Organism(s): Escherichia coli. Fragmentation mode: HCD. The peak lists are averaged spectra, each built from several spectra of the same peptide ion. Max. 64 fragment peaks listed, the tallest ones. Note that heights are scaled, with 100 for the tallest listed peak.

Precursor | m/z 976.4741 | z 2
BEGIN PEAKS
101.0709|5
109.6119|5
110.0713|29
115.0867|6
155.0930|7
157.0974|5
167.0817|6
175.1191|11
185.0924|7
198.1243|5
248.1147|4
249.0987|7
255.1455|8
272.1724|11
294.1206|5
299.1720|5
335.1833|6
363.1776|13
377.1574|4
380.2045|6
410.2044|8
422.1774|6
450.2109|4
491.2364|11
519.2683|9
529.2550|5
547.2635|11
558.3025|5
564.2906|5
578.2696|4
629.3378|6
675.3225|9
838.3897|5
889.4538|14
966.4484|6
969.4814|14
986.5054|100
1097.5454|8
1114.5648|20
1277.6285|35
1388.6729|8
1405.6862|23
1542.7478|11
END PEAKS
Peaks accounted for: y_1 +R (175.1191), y_2 +P (272.1724), y_5 +SAQ (558.3025), y_6 +A (629.3378), y_8 +PY (889.4538), y_9 +P (986.5054), y_10 +Q (1114.5648), y_11 +Y (1277.6285), y_12 +Q (1405.6862), y_13 +H (1542.7478), b_2 +PS (185.0924), b_4 +PQ (410.2044), b_5 +H (547.2635), b_6 +Q (675.3225), b_7 +Y (838.3897), b_8 +Q (966.4484), y_2-NH3 (255.1455), y_9-NH3 (969.4814), y_10-NH3 (1097.5454), y_12-NH3 (1388.6729), b_2-H2O (167.0817), b_5-H2O (529.2550), a_2 (157.0974), a_5 (519.2683), int PQH (363.1776), int SPQH (450.2109), int PQHQ (491.2364), imm. Q (101.0709), imm. H (110.0713)
Candidates:
  PSPQHQYQPPYASAQPR - secure, 99%
Modifications: none
Calculated mass: 1950.9337 Da
Backbone bonds with an ion: 11 of 16
Protein match: Cell division protein ZipA (zipA, P77173)
Position in protein: 86-102
Taxon: Escherichia coli
Order not fixed by the main ion series: P1-S2, P3-Q4, P10-Y11, S13-Q15